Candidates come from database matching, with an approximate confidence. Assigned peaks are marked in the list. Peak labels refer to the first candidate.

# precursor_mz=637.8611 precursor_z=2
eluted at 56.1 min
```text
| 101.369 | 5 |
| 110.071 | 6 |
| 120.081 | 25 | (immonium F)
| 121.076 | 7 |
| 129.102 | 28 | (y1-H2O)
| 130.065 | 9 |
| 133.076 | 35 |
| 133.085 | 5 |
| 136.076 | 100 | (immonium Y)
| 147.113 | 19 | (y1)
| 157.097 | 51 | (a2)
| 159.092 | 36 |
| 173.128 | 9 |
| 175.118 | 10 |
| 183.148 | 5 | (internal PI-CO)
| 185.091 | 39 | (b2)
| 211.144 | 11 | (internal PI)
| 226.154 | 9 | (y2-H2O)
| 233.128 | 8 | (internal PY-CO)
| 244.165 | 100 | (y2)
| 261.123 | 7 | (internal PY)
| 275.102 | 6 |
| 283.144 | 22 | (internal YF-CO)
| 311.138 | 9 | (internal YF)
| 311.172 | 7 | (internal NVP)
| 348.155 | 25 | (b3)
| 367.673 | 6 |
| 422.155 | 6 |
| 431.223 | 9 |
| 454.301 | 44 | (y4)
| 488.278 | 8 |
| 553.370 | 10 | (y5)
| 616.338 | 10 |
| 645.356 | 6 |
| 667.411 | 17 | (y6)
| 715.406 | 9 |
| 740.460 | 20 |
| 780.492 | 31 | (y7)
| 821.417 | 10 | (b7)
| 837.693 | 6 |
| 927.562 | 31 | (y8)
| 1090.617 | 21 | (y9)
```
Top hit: SPYFINVPIPK
How sure: 0.99
Mods: none; Molecular formula: C63H95N13O15; Matched intensity: 75%; Cleavages seen: 8 of 10; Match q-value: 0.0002; Precursor neutral mass: 1273.708 Da

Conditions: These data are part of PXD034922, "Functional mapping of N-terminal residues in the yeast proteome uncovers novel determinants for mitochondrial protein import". This one is from Saccharomyces cerevisiae. The sample: strain: BY4741; material: cells; genotype: ARD1-protein A tagged; treatment: bait Ard1p (NatA); extract: IgG affinity purification of translating ribosomes (sel-TRAP). Proteins were digested with trypsin. Fragment spectra were generated by HCD and measured on Q Exactive.